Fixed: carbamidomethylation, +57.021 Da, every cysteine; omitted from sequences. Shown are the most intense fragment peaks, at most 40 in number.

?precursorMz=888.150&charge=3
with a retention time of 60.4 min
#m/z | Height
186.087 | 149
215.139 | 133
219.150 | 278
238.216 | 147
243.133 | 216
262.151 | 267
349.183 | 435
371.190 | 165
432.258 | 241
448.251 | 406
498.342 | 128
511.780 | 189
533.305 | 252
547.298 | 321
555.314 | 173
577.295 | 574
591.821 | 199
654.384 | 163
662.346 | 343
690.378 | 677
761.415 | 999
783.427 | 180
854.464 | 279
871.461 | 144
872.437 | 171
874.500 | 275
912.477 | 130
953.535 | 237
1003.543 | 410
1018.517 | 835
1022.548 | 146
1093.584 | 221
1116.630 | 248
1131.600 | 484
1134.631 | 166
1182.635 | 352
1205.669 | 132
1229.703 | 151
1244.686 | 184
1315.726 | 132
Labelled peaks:
* 262.151 = y2
* 432.258 = y4
* 533.305 = y5
* 662.346 = y6
* 761.415 = y7
* 874.500 = y8
* 1003.543 = y9
* 1116.630 = y10
* 1229.703 = y11
* 1182.635 = y23++
* 186.087 = b2
* 912.477 = b10
Best match: ANLDATGGLVYTSAVLLELVETGLSR (confidence 0.90)
PTMs: none | Formula: C117H196N30O40 | Calculated mass: 2661.4225 Da | Explained intensity: 34% | Backbone bonds with an ion: 12 of 25 | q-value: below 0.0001 | Species: Frankia alni | Neutral mass: 2661.428 Da

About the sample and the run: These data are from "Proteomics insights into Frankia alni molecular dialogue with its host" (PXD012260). In terms of species, the sample is from Frankia alni ACN14a. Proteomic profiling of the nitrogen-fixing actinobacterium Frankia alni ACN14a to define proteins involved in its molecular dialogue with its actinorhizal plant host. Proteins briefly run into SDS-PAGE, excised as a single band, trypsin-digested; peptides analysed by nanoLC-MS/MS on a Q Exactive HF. Sample details: strain: ACN14a. The digesting enzyme was trypsin.